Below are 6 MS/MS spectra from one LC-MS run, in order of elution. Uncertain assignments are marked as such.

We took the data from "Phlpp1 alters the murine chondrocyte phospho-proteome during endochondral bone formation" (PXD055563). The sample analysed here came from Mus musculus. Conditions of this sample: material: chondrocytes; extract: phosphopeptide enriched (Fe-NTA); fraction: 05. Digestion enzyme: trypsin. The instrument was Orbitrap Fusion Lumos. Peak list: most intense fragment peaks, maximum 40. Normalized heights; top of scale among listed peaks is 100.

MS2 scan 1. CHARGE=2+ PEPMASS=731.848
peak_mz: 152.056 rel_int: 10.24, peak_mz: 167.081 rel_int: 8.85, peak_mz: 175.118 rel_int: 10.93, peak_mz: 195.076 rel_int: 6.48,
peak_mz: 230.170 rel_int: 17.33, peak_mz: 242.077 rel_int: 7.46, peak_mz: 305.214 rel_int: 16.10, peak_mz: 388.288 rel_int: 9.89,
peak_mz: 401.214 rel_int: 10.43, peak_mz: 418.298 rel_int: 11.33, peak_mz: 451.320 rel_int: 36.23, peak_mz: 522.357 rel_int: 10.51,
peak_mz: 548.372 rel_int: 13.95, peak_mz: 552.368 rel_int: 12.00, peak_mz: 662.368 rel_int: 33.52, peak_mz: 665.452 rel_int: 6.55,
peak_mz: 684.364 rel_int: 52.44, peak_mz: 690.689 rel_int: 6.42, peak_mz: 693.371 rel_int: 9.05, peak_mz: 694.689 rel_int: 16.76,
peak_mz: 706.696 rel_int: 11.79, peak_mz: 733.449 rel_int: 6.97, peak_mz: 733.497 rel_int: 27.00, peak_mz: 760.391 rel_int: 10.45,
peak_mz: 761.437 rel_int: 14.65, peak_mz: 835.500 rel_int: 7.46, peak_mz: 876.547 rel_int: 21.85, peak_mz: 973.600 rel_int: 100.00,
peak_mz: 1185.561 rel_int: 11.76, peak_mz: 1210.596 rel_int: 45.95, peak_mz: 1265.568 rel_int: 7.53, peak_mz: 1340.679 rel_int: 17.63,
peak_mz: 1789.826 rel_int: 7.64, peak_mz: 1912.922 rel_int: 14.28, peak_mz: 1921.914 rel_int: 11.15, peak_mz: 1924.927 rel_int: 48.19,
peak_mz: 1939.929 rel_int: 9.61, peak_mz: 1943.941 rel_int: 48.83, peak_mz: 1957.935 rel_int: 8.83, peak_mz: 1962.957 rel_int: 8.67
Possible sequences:
  [+304.2071]-LQSFDS[+79.9663]PER (prob. 0.60)
  [+304.2071]-LQS[+79.9663]FDSPER (prob. 0.30)
The peaks do not settle the modification site.
Labelled peaks for the first candidate:
peak_mz: 152.056 rel_int: 10.24 label: ?, peak_mz: 167.081 rel_int: 8.85 label: ?, peak_mz: 175.118 rel_int: 10.93 label: y1, peak_mz: 195.076 rel_int: 6.48 label: ?,
peak_mz: 230.170 rel_int: 17.33 label: ?, peak_mz: 242.077 rel_int: 7.46 label: ?, peak_mz: 305.214 rel_int: 16.10 label: cleaved tag, peak_mz: 388.288 rel_int: 9.89 label: ?,
peak_mz: 401.214 rel_int: 10.43 label: y3, peak_mz: 418.298 rel_int: 11.33 label: b1, peak_mz: 451.320 rel_int: 36.23 label: ?, peak_mz: 522.357 rel_int: 10.51 label: ?,
peak_mz: 548.372 rel_int: 13.95 label: ?, peak_mz: 552.368 rel_int: 12.00 label: ?, peak_mz: 662.368 rel_int: 33.52 label: ?, peak_mz: 665.452 rel_int: 6.55 label: ?,
peak_mz: 684.364 rel_int: 52.44 label: ?, peak_mz: 690.689 rel_int: 6.42 label: ?, peak_mz: 693.371 rel_int: 9.05 label: ?, peak_mz: 694.689 rel_int: 16.76 label: ?,
peak_mz: 706.696 rel_int: 11.79 label: ?, peak_mz: 733.449 rel_int: 6.97 label: ?, peak_mz: 733.497 rel_int: 27.00 label: ?, peak_mz: 760.391 rel_int: 10.45 label: ?,
peak_mz: 761.437 rel_int: 14.65 label: ?, peak_mz: 835.500 rel_int: 7.46 label: ?, peak_mz: 876.547 rel_int: 21.85 label: ?, peak_mz: 973.600 rel_int: 100.00 label: ?,
peak_mz: 1185.561 rel_int: 11.76 label: ?, peak_mz: 1210.596 rel_int: 45.95 label: ?, peak_mz: 1265.568 rel_int: 7.53 label: ?, peak_mz: 1340.679 rel_int: 17.63 label: ?,
peak_mz: 1789.826 rel_int: 7.64 label: ?, peak_mz: 1912.922 rel_int: 14.28 label: ?, peak_mz: 1921.914 rel_int: 11.15 label: ?, peak_mz: 1924.927 rel_int: 48.19 label: ?,
peak_mz: 1939.929 rel_int: 9.61 label: ?, peak_mz: 1943.941 rel_int: 48.83 label: ?, peak_mz: 1957.935 rel_int: 8.83 label: ?, peak_mz: 1962.957 rel_int: 8.67 label: ?

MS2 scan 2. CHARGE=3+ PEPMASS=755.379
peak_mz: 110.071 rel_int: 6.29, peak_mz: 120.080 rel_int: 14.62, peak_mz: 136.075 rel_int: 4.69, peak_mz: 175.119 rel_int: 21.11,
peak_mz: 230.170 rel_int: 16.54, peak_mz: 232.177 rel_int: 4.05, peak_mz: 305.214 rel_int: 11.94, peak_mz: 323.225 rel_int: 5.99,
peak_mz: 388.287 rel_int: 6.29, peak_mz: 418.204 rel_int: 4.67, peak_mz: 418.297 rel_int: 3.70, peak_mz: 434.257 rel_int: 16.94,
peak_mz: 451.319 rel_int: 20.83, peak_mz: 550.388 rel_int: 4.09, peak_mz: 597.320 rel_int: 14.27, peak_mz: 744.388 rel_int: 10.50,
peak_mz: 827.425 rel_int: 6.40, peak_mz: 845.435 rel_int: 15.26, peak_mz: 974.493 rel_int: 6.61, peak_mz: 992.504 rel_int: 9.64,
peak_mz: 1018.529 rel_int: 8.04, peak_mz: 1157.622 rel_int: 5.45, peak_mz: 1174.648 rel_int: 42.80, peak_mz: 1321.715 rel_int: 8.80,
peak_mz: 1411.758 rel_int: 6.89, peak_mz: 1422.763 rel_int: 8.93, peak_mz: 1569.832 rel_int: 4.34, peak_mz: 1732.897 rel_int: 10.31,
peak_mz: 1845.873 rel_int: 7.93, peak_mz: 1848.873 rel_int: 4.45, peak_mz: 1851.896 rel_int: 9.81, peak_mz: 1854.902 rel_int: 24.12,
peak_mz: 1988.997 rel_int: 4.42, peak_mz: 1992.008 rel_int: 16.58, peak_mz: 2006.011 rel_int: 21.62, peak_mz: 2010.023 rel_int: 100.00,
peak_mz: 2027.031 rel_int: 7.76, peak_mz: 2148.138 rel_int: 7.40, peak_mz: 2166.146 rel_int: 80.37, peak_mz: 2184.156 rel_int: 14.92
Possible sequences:
  [+304.2071]-EYFTFPASK[+304.2071]S[+79.9663]QDR (prob. 0.60)
  [+304.2071]-EYFTFPAS[+79.9663]K[+304.2071]SQDR (prob. 0.40)
The peaks do not settle the modification site.
Labelled peaks for the first candidate:
peak_mz: 110.071 rel_int: 6.29 label: ?, peak_mz: 120.080 rel_int: 14.62 label: imm(F), peak_mz: 136.075 rel_int: 4.69 label: imm(Y), peak_mz: 175.119 rel_int: 21.11 label: y1,
peak_mz: 230.170 rel_int: 16.54 label: ?, peak_mz: 232.177 rel_int: 4.05 label: ?, peak_mz: 305.214 rel_int: 11.94 label: cleaved tag, peak_mz: 323.225 rel_int: 5.99 label: ?,
peak_mz: 388.287 rel_int: 6.29 label: ?, peak_mz: 418.204 rel_int: 4.67 label: y3, peak_mz: 418.297 rel_int: 3.70 label: ?, peak_mz: 434.257 rel_int: 16.94 label: b1,
peak_mz: 451.319 rel_int: 20.83 label: ?, peak_mz: 550.388 rel_int: 4.09 label: ?, peak_mz: 597.320 rel_int: 14.27 label: b2, peak_mz: 744.388 rel_int: 10.50 label: b3,
peak_mz: 827.425 rel_int: 6.40 label: b4-H2O, peak_mz: 845.435 rel_int: 15.26 label: b4, peak_mz: 974.493 rel_int: 6.61 label: b5-H2O, peak_mz: 992.504 rel_int: 9.64 label: b5,
peak_mz: 1018.529 rel_int: 8.04 label: ?, peak_mz: 1157.622 rel_int: 5.45 label: ?, peak_mz: 1174.648 rel_int: 42.80 label: y8-H3PO4, peak_mz: 1321.715 rel_int: 8.80 label: y9-H3PO4,
peak_mz: 1411.758 rel_int: 6.89 label: ?, peak_mz: 1422.763 rel_int: 8.93 label: y10-H3PO4, peak_mz: 1569.832 rel_int: 4.34 label: y11-H3PO4, peak_mz: 1732.897 rel_int: 10.31 label: y12-H3PO4,
peak_mz: 1845.873 rel_int: 7.93 label: ?, peak_mz: 1848.873 rel_int: 4.45 label: ?, peak_mz: 1851.896 rel_int: 9.81 label: ?, peak_mz: 1854.902 rel_int: 24.12 label: ?,
peak_mz: 1988.997 rel_int: 4.42 label: ?, peak_mz: 1992.008 rel_int: 16.58 label: ?, peak_mz: 2006.011 rel_int: 21.62 label: ?, peak_mz: 2010.023 rel_int: 100.00 label: ?,
peak_mz: 2027.031 rel_int: 7.76 label: ?, peak_mz: 2148.138 rel_int: 7.40 label: ?, peak_mz: 2166.146 rel_int: 80.37 label: ?, peak_mz: 2184.156 rel_int: 14.92 label: ?

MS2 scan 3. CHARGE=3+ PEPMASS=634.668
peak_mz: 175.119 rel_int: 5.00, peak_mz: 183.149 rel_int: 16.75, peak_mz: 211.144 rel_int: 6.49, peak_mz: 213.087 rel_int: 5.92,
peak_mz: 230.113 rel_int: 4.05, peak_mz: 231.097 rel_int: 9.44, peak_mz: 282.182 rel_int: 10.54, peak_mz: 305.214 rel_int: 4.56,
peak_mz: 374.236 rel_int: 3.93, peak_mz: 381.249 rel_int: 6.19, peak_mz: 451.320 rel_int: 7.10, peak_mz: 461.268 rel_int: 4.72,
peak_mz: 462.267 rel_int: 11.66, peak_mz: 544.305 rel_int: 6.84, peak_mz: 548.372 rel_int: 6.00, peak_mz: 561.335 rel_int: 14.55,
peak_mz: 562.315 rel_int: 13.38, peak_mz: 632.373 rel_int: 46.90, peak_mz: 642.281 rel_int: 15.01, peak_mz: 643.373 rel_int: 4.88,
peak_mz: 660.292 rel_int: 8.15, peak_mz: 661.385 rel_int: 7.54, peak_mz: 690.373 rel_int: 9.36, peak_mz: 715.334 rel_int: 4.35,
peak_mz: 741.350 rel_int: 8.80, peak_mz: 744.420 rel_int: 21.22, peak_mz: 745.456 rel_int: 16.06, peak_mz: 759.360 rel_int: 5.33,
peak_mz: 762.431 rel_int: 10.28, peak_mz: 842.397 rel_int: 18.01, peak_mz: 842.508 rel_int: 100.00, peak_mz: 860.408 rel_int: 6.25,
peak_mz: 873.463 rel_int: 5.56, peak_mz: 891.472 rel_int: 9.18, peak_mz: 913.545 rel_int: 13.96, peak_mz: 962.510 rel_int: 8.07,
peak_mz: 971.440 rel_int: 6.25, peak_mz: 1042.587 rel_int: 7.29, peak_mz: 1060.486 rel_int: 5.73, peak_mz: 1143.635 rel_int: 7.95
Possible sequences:
  [+304.2071]-S[+79.9663]STVTEAPIAVVTSR (prob. 0.70)
  [+304.2071]-SS[+79.9663]TVTEAPIAVVTSR (prob. 0.25)
The peaks do not settle the modification site.
Labelled peaks for the first candidate:
peak_mz: 175.119 rel_int: 5.00 label: y1, peak_mz: 183.149 rel_int: 16.75 label: internal-PI-CO, peak_mz: 211.144 rel_int: 6.49 label: internal-PI, peak_mz: 213.087 rel_int: 5.92 label: internal-TE-H2O,
peak_mz: 230.113 rel_int: 4.05 label: ?, peak_mz: 231.097 rel_int: 9.44 label: internal-TE, peak_mz: 282.182 rel_int: 10.54 label: internal-API, peak_mz: 305.214 rel_int: 4.56 label: cleaved tag,
peak_mz: 374.236 rel_int: 3.93 label: ?, peak_mz: 381.249 rel_int: 6.19 label: internal-PIAV, peak_mz: 451.320 rel_int: 7.10 label: ?, peak_mz: 461.268 rel_int: 4.72 label: b2-H3PO4,
peak_mz: 462.267 rel_int: 11.66 label: y4, peak_mz: 544.305 rel_int: 6.84 label: y5-NH3, peak_mz: 548.372 rel_int: 6.00 label: ?, peak_mz: 561.335 rel_int: 14.55 label: y5,
peak_mz: 562.315 rel_int: 13.38 label: b3-H3PO4, peak_mz: 632.373 rel_int: 46.90 label: y6, peak_mz: 642.281 rel_int: 15.01 label: b3-H2O, peak_mz: 643.373 rel_int: 4.88 label: ?,
peak_mz: 660.292 rel_int: 8.15 label: b3, peak_mz: 661.385 rel_int: 7.54 label: b4-H3PO4, peak_mz: 690.373 rel_int: 9.36 label: ?, peak_mz: 715.334 rel_int: 4.35 label: ?,
peak_mz: 741.350 rel_int: 8.80 label: b4-H2O, peak_mz: 744.420 rel_int: 21.22 label: ?, peak_mz: 745.456 rel_int: 16.06 label: y7, peak_mz: 759.360 rel_int: 5.33 label: b4,
peak_mz: 762.431 rel_int: 10.28 label: b5-H3PO4, peak_mz: 842.397 rel_int: 18.01 label: b5-H2O, peak_mz: 842.508 rel_int: 100.00 label: y8, peak_mz: 860.408 rel_int: 6.25 label: b5,
peak_mz: 873.463 rel_int: 5.56 label: ?, peak_mz: 891.472 rel_int: 9.18 label: b6-H3PO4, peak_mz: 913.545 rel_int: 13.96 label: y9, peak_mz: 962.510 rel_int: 8.07 label: b7-H3PO4,
peak_mz: 971.440 rel_int: 6.25 label: b6-H2O, peak_mz: 1042.587 rel_int: 7.29 label: y10, peak_mz: 1060.486 rel_int: 5.73 label: b7, peak_mz: 1143.635 rel_int: 7.95 label: y11

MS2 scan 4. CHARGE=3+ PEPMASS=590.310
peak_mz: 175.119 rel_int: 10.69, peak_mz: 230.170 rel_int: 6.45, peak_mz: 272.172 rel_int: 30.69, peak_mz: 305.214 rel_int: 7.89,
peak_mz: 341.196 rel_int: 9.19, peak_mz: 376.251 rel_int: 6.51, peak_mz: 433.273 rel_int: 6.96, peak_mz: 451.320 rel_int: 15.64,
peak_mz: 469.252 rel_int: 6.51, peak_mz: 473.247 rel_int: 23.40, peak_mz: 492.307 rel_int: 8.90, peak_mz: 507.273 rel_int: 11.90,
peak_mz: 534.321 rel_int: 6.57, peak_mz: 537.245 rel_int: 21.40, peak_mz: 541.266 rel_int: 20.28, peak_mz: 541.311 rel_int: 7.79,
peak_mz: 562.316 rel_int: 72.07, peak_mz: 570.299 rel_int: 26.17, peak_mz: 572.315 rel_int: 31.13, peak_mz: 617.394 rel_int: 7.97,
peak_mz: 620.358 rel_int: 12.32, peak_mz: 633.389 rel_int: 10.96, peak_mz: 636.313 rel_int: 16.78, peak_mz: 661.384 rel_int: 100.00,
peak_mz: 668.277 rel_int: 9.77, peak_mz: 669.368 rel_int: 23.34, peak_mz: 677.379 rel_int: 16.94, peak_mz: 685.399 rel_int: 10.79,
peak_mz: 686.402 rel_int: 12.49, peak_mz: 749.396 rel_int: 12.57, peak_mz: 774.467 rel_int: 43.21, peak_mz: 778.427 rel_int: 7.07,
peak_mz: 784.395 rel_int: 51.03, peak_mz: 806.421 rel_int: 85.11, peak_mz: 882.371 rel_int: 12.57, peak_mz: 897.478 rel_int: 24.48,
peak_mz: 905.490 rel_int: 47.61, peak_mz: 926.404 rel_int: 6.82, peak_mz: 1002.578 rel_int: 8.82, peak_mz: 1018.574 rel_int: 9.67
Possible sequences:
  [+304.2071]-AGEVLLDVTQS[+79.9663]PR (prob. 0.95)
Labelled peaks:
peak_mz: 175.119 rel_int: 10.69 label: y1, peak_mz: 230.170 rel_int: 6.45 label: ?, peak_mz: 272.172 rel_int: 30.69 label: y2, peak_mz: 305.214 rel_int: 7.89 label: cleaved tag,
peak_mz: 341.196 rel_int: 9.19 label: y3-H3PO4, peak_mz: 376.251 rel_int: 6.51 label: b1, peak_mz: 433.273 rel_int: 6.96 label: b2, peak_mz: 451.320 rel_int: 15.64 label: ?,
peak_mz: 469.252 rel_int: 6.51 label: y4-H3PO4, peak_mz: 473.247 rel_int: 23.40 label: ?, peak_mz: 492.307 rel_int: 8.90 label: ?, peak_mz: 507.273 rel_int: 11.90 label: ?,
peak_mz: 534.321 rel_int: 6.57 label: a3, peak_mz: 537.245 rel_int: 21.40 label: ?, peak_mz: 541.266 rel_int: 20.28 label: ?, peak_mz: 541.311 rel_int: 7.79 label: ?,
peak_mz: 562.316 rel_int: 72.07 label: b3, peak_mz: 570.299 rel_int: 26.17 label: y5-H3PO4, peak_mz: 572.315 rel_int: 31.13 label: ?, peak_mz: 617.394 rel_int: 7.97 label: ?,
peak_mz: 620.358 rel_int: 12.32 label: ?, peak_mz: 633.389 rel_int: 10.96 label: a4, peak_mz: 636.313 rel_int: 16.78 label: ?, peak_mz: 661.384 rel_int: 100.00 label: b4,
peak_mz: 668.277 rel_int: 9.77 label: y5, peak_mz: 669.368 rel_int: 23.34 label: y6-H3PO4, peak_mz: 677.379 rel_int: 16.94 label: ?, peak_mz: 685.399 rel_int: 10.79 label: ?,
peak_mz: 686.402 rel_int: 12.49 label: ?, peak_mz: 749.396 rel_int: 12.57 label: ?, peak_mz: 774.467 rel_int: 43.21 label: b5, peak_mz: 778.427 rel_int: 7.07 label: ?,
peak_mz: 784.395 rel_int: 51.03 label: y7-H3PO4, peak_mz: 806.421 rel_int: 85.11 label: ?, peak_mz: 882.371 rel_int: 12.57 label: y7, peak_mz: 897.478 rel_int: 24.48 label: y8-H3PO4,
peak_mz: 905.490 rel_int: 47.61 label: ?, peak_mz: 926.404 rel_int: 6.82 label: ?, peak_mz: 1002.578 rel_int: 8.82 label: b7, peak_mz: 1018.574 rel_int: 9.67 label: ?

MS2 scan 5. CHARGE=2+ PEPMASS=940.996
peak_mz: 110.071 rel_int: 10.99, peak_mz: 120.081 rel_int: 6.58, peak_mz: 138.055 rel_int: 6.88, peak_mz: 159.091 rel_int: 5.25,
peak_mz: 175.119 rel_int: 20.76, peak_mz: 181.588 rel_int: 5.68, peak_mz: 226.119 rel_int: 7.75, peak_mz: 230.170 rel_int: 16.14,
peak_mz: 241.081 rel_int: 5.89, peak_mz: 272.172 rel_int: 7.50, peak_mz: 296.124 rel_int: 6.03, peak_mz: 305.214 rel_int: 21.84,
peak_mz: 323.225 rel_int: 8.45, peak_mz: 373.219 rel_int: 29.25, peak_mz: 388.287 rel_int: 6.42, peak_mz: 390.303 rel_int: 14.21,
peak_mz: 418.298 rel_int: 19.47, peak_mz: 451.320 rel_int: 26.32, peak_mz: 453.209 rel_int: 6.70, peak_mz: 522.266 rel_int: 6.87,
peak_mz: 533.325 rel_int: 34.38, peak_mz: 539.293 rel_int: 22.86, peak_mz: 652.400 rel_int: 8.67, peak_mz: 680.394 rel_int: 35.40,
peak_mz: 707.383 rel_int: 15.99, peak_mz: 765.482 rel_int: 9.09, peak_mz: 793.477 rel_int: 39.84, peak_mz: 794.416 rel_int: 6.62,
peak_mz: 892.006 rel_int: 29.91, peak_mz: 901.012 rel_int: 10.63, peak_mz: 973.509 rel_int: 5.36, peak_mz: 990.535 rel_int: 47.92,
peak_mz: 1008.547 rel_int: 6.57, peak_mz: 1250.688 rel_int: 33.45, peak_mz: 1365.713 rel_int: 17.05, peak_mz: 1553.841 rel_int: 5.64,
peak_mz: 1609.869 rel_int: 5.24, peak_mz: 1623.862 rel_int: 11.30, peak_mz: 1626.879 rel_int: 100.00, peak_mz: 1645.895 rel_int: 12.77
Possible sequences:
  [+304.2071]-IDFIPVSPAPS[+79.9663]PTR (prob. 0.98)
Labelled peaks:
peak_mz: 110.071 rel_int: 10.99 label: ?, peak_mz: 120.081 rel_int: 6.58 label: imm(F), peak_mz: 138.055 rel_int: 6.88 label: ?, peak_mz: 159.091 rel_int: 5.25 label: ?,
peak_mz: 175.119 rel_int: 20.76 label: y1, peak_mz: 181.588 rel_int: 5.68 label: ?, peak_mz: 226.119 rel_int: 7.75 label: ?, peak_mz: 230.170 rel_int: 16.14 label: ?,
peak_mz: 241.081 rel_int: 5.89 label: ?, peak_mz: 272.172 rel_int: 7.50 label: ?, peak_mz: 296.124 rel_int: 6.03 label: ?, peak_mz: 305.214 rel_int: 21.84 label: cleaved tag,
peak_mz: 323.225 rel_int: 8.45 label: ?, peak_mz: 373.219 rel_int: 29.25 label: y3, peak_mz: 388.287 rel_int: 6.42 label: ?, peak_mz: 390.303 rel_int: 14.21 label: a1,
peak_mz: 418.298 rel_int: 19.47 label: b1, peak_mz: 451.320 rel_int: 26.32 label: ?, peak_mz: 453.209 rel_int: 6.70 label: ?, peak_mz: 522.266 rel_int: 6.87 label: ?,
peak_mz: 533.325 rel_int: 34.38 label: b2, peak_mz: 539.293 rel_int: 22.86 label: y5-H3PO4, peak_mz: 652.400 rel_int: 8.67 label: a3, peak_mz: 680.394 rel_int: 35.40 label: b3,
peak_mz: 707.383 rel_int: 15.99 label: y7-H3PO4, peak_mz: 765.482 rel_int: 9.09 label: a4, peak_mz: 793.477 rel_int: 39.84 label: b4, peak_mz: 794.416 rel_int: 6.62 label: y8-H3PO4,
peak_mz: 892.006 rel_int: 29.91 label: p-H3PO4++, peak_mz: 901.012 rel_int: 10.63 label: ?, peak_mz: 973.509 rel_int: 5.36 label: ?, peak_mz: 990.535 rel_int: 47.92 label: y10-H3PO4,
peak_mz: 1008.547 rel_int: 6.57 label: ?, peak_mz: 1250.688 rel_int: 33.45 label: y12-H3PO4, peak_mz: 1365.713 rel_int: 17.05 label: y13-H3PO4, peak_mz: 1553.841 rel_int: 5.64 label: ?,
peak_mz: 1609.869 rel_int: 5.24 label: ?, peak_mz: 1623.862 rel_int: 11.30 label: ?, peak_mz: 1626.879 rel_int: 100.00 label: ?, peak_mz: 1645.895 rel_int: 12.77 label: ?

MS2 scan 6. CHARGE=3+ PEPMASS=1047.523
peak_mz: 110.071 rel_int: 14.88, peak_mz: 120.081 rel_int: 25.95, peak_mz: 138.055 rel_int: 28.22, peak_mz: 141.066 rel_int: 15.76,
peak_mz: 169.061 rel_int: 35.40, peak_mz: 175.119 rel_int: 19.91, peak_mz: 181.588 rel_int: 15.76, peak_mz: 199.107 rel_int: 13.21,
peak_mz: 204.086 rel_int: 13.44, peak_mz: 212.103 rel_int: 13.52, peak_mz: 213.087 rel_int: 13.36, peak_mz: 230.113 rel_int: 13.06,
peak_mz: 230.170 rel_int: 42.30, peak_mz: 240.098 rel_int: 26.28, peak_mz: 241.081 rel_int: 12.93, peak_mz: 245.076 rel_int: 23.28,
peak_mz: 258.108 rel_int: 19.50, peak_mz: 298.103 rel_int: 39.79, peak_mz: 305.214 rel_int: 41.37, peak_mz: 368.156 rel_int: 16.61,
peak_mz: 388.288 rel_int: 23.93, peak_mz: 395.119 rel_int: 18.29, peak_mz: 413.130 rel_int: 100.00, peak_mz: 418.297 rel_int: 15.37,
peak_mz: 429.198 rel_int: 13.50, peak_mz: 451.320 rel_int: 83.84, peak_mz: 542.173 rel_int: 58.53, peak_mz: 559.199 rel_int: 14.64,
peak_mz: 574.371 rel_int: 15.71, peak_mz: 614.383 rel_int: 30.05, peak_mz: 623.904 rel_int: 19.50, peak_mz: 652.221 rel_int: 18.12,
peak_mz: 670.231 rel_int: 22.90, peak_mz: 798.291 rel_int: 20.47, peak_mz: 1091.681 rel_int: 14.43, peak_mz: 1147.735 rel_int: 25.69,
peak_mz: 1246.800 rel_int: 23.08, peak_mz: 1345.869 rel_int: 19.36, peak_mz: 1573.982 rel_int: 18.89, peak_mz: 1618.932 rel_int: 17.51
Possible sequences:
  [+42.0106]-S[+79.9663]GEDEQQEQTIAEDLVVTK[+304.2071]YK[+304.2071] (prob. 0.99)
Labelled peaks:
peak_mz: 110.071 rel_int: 14.88 label: ?, peak_mz: 120.081 rel_int: 25.95 label: ?, peak_mz: 138.055 rel_int: 28.22 label: ?, peak_mz: 141.066 rel_int: 15.76 label: ?,
peak_mz: 169.061 rel_int: 35.40 label: b2-H3PO4, peak_mz: 175.119 rel_int: 19.91 label: ?, peak_mz: 181.588 rel_int: 15.76 label: ?, peak_mz: 199.107 rel_int: 13.21 label: ?,
peak_mz: 204.086 rel_int: 13.44 label: ?, peak_mz: 212.103 rel_int: 13.52 label: internal-QT-H2O, peak_mz: 213.087 rel_int: 13.36 label: ?, peak_mz: 230.113 rel_int: 13.06 label: internal-QT,
peak_mz: 230.170 rel_int: 42.30 label: ?, peak_mz: 240.098 rel_int: 26.28 label: internal-EQ-H2O, peak_mz: 241.081 rel_int: 12.93 label: ?, peak_mz: 245.076 rel_int: 23.28 label: internal-ED,
peak_mz: 258.108 rel_int: 19.50 label: internal-EQ, peak_mz: 298.103 rel_int: 39.79 label: b3-H3PO4, peak_mz: 305.214 rel_int: 41.37 label: cleaved tag, peak_mz: 368.156 rel_int: 16.61 label: ?,
peak_mz: 388.288 rel_int: 23.93 label: ?, peak_mz: 395.119 rel_int: 18.29 label: ?, peak_mz: 413.130 rel_int: 100.00 label: b4-H3PO4, peak_mz: 418.297 rel_int: 15.37 label: ?,
peak_mz: 429.198 rel_int: 13.50 label: internal-IAED, peak_mz: 451.320 rel_int: 83.84 label: y1, peak_mz: 542.173 rel_int: 58.53 label: b5-H3PO4, peak_mz: 559.199 rel_int: 14.64 label: ?,
peak_mz: 574.371 rel_int: 15.71 label: y4++, peak_mz: 614.383 rel_int: 30.05 label: y2, peak_mz: 623.904 rel_int: 19.50 label: y5++, peak_mz: 652.221 rel_int: 18.12 label: ?,
peak_mz: 670.231 rel_int: 22.90 label: b6-H3PO4, peak_mz: 798.291 rel_int: 20.47 label: b7-H3PO4, peak_mz: 1091.681 rel_int: 14.43 label: ?, peak_mz: 1147.735 rel_int: 25.69 label: y4,
peak_mz: 1246.800 rel_int: 23.08 label: y5, peak_mz: 1345.869 rel_int: 19.36 label: y6, peak_mz: 1573.982 rel_int: 18.89 label: y8, peak_mz: 1618.932 rel_int: 17.51 label: ?